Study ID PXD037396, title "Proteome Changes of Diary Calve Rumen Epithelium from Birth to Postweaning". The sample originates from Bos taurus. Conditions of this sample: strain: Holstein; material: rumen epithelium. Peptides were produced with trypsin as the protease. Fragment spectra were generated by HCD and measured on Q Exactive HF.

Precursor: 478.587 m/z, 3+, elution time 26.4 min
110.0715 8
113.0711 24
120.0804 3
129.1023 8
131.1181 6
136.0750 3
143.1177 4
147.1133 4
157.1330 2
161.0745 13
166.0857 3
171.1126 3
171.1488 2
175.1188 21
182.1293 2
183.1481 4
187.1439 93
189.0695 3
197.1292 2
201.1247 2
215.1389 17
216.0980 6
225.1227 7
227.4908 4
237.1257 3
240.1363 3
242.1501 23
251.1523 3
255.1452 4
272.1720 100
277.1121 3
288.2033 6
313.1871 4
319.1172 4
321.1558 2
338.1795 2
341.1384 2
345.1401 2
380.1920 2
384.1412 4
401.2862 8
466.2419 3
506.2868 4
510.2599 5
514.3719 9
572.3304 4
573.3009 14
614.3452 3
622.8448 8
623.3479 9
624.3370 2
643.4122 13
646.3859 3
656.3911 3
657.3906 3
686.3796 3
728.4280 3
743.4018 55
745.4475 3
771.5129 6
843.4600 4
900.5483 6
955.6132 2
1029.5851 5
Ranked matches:
1. GMTNEEKEILIR selected as M+1 (confidence 90%)
PTMs: none
Chemical formula: C60H105N17O21S
Theoretical neutral mass: 1431.7392 Da
Neutral mass: 1432.739 Da (M+1 peak)
Stretches of unproven order: G1-M2
Labelled peaks: 161.0745 = a2, 175.1188 = y1, 189.0695 = b2, 288.2033 = y2, 401.2862 = y3, 506.2868 = y8-H2O++, 514.3719 = y4, 572.3304 = y9++, 622.8448 = y10++, 623.3479 = y10++ 13C, 643.4122 = y5, 771.5129 = y6, 900.5483 = y7, 1029.5851 = y8